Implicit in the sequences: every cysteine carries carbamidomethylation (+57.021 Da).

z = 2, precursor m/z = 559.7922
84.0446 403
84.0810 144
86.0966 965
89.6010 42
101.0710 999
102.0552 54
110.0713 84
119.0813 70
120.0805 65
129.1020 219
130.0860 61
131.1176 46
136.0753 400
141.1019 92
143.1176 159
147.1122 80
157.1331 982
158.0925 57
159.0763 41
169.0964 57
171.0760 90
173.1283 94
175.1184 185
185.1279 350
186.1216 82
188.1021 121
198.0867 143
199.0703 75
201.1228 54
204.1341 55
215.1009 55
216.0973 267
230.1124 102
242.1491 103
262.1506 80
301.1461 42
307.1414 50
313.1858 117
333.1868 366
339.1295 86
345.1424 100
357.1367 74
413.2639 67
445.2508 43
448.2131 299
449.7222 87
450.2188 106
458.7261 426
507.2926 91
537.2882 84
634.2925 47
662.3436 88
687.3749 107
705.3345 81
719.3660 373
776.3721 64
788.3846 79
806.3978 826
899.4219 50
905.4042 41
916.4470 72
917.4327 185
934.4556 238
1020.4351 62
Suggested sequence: ALQSGTLDASR
Match probability: 0.99
PTMs: none; Formula: C45H79N15O18; Calculated mass: 1117.5728 Da; Mass error: -2.6 ppm; Peptide ends: one end was not made by the enzyme; Residues whose order the peaks leave open: A1-L2, T6-L7
Peak assignments:
- y1, 175.1184
- y2, 262.1506
- y3, 333.1868
- y4, 448.2131
- y6, 662.3436
- y7, 719.3660
- y8, 806.3978
- y9, 934.4556
- b2, 185.1279
- b3, 313.1858
- y1-NH3, 158.0925
- y8-H2O, 788.3846
- y9-H2O, 916.4470
- y9-NH3, 917.4327
- y9-H2O++, 458.7261
- a2, 157.1331
- int(GT), 159.0763
- int(QS-CO), 188.1021
- int(QS-H2O), 198.0867
- int(QS), 216.0973
- int(LQ), 242.1491
- Imm-Q-NH3, 84.0446
- Imm-L/I, 86.0966
- Imm-Q, 101.0710

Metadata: The sample: material: liver. Peptides were produced with trypsin as the protease. Fragmentation method: HCD.